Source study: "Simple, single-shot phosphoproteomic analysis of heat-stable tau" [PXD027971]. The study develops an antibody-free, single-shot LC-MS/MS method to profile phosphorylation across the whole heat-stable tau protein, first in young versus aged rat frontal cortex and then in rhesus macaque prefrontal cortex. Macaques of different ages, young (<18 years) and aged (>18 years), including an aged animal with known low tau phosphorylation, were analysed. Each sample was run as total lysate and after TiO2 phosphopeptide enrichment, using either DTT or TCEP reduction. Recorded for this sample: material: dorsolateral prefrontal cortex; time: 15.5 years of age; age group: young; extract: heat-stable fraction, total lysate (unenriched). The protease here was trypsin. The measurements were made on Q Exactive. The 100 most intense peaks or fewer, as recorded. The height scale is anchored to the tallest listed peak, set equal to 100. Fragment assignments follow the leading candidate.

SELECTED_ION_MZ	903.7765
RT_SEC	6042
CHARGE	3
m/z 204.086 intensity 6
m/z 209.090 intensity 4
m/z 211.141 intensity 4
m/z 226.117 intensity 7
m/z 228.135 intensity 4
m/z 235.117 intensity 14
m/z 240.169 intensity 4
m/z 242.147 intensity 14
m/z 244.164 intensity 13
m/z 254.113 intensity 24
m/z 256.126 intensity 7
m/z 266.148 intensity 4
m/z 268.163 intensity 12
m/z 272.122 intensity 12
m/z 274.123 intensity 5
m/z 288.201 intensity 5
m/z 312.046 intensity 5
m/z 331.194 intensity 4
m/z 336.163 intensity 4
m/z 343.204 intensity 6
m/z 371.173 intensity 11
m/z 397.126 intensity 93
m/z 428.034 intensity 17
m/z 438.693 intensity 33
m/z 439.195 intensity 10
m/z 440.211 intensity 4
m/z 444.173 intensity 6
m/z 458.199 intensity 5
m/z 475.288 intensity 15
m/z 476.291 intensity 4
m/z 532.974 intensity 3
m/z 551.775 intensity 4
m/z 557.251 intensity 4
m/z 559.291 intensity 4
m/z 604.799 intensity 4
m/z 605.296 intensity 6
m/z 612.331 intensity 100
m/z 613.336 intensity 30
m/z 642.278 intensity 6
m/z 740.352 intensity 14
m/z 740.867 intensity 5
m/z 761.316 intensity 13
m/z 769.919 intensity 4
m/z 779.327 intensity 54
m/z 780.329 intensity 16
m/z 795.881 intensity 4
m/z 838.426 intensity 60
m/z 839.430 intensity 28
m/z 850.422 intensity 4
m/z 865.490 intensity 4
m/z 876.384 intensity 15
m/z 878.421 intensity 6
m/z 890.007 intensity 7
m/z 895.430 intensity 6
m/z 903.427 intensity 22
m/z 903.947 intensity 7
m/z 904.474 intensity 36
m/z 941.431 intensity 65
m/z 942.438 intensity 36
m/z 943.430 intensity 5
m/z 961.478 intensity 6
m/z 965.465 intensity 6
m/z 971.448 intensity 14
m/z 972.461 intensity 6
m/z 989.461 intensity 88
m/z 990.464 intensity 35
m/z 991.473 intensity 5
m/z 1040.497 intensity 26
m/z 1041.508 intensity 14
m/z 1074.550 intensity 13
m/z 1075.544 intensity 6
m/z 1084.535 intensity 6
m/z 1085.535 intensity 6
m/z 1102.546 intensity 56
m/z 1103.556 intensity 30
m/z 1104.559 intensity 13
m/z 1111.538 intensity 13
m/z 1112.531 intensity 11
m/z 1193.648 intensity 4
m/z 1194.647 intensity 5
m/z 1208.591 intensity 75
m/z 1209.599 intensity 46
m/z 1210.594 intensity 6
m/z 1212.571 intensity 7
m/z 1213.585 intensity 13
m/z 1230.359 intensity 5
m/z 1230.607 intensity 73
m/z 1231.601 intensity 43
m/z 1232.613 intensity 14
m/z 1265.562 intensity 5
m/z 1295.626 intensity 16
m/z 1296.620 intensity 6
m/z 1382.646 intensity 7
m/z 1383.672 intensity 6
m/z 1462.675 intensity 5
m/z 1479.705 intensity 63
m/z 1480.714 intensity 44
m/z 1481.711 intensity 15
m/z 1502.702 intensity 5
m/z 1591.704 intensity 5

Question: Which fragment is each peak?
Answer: 244.164 (y2 +PK), 331.194 (y3 +S), 612.331 (y6 +PPS), 838.426 (y8 +PE), 941.431 (y9 +C), 1040.497 (y10 +V), 1111.538 (y11 +A), 1208.591 (y12 +P), 604.799 (y12(2+)), 1295.626 (y13 +S), 1382.646 (y14 +S), 1479.705 (y15 +P), 740.352 (y15(2+)), 235.117 (b2 +HP), 336.163 (b3 +T), 779.327 (b8), 876.384 (b9 +P), 438.693 (b9(2+)), 989.461 (b10 +L), 1102.546 (b11 +I), 551.775 (b11(2+)), 1230.607 (b12 +Q), 1462.675 (y15-17), 761.316 (b8-18), 971.448 (b10-18), 1084.535 (b11-18), 1213.585 (b12-17), 1074.550 (a11), 211.141 (internal PL), 226.117 (internal QP), 242.147 (internal IQ), 254.113 (internal PSS-18), 256.126 (internal TPG), 268.163 (internal PAV), 272.122 (internal PSS), 371.173 (internal PAVC), 440.211 (internal PTPGS), 444.173 (internal PGSSD), 439.195 (b9(2+) iso1), 613.336 (y6 iso1), 780.329 (b8 iso1), 839.430 (y8 iso1), 942.438 (y9 iso1), 990.464 (b10 iso1), 991.473 (b10 iso2), 1041.508 (y10 iso1), 1075.544 (a11 iso1), 1085.535 (b11-18 iso1), 1103.556 (b11 iso1), 1104.559 (b11 iso2), 1209.599 (y12 iso1), 1210.594 (y12 iso2), 1231.601 (b12 iso1), 1232.613 (b12 iso2), 1296.620 (y13 iso1), 1480.714 (y15 iso1), 1481.711 (y15 iso2)

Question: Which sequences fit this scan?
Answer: {"HPTPGSSDPLIQPSSPAVCPEPPSSPK": "99%"}

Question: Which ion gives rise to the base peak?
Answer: m/z 612.331, ion y6, the last 6 residues (PPSSPK), charge 1+.

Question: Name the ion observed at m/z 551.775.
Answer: m/z 551.775 represents b11(2+), namely the first 11 residues (HPTPGSSDPLI), charge 2+.

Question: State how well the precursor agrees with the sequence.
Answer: -1.4 ppm, based on a calculated m/z of 903.7778.

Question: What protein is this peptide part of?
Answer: Microtubule-associated protein (EGK_08845, G7NJ62, Macaca mulatta), residues 414 to 440 (other genes whose proteins hold it: 1).